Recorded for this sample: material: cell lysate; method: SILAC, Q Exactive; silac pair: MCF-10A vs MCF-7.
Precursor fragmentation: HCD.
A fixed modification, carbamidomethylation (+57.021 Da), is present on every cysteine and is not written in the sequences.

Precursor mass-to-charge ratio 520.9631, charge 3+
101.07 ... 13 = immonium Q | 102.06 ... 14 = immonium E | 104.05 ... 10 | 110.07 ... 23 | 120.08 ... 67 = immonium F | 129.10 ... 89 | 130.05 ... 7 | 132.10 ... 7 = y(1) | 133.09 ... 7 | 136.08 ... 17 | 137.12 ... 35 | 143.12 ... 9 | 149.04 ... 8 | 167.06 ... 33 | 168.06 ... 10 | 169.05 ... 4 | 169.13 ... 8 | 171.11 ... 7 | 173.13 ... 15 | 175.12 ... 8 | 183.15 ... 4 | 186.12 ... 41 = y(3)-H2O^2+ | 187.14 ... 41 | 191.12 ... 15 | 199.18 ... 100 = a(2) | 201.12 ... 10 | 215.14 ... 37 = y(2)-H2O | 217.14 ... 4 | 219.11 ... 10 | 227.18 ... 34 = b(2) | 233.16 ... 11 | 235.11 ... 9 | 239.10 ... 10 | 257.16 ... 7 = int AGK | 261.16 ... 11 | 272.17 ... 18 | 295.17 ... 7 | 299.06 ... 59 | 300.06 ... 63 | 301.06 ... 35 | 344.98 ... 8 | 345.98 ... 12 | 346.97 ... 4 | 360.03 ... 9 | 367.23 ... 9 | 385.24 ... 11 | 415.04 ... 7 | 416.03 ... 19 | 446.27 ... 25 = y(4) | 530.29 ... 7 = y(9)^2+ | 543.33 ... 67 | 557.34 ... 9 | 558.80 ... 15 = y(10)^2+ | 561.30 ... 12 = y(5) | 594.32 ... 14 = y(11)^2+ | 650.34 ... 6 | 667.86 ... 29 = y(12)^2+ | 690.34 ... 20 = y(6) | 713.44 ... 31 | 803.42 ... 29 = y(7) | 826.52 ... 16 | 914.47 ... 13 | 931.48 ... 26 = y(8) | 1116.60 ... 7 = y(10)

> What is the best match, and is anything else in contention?
LIFAGKQLEDGRTL (99%)

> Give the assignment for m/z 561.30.
What appears at m/z 561.30 is y(5), namely the last 5 residues (DGRTL), charge 1+.

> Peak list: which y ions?
y1, y4, y5, y6, y7, y8, y9, y10, y11 and y12.

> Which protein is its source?
Ubiquitin-ribosomal protein eL40 fusion protein (UBA52, P62987), residues 43 to 56; it is shared, with other genes numbering 3.